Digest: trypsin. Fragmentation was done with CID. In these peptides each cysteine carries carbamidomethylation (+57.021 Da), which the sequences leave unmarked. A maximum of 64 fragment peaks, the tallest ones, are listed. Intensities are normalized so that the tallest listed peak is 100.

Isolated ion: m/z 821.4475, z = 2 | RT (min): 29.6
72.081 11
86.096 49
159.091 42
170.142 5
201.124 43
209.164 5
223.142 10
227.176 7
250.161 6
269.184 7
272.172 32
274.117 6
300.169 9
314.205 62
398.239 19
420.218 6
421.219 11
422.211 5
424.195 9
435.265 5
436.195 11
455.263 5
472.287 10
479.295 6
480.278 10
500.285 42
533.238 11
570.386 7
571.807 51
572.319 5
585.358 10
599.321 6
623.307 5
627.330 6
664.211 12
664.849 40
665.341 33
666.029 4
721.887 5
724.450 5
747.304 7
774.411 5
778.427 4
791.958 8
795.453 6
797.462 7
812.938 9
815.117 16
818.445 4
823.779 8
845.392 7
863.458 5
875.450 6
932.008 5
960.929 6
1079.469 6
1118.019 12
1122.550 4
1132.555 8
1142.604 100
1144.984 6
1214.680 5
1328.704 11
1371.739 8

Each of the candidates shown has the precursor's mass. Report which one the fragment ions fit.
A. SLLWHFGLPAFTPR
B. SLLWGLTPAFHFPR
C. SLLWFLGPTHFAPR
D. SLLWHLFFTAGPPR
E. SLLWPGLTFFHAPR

E; SLLWPGLTFFHAPR.

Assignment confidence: very strong
Peak identities:
  272.172 y2
  627.330 y5
  774.411 y6
  875.450 y7
  1142.604 y10
  571.807 y10^2
  1328.704 y11
  664.849 y11^2
  201.124 b2
  314.205 b3
  500.285 b4
  472.287 a4
  812.938 p-NH3^2
  227.176 int LL
  300.169 int LW
  86.096 imm. L/I
  159.091 imm. W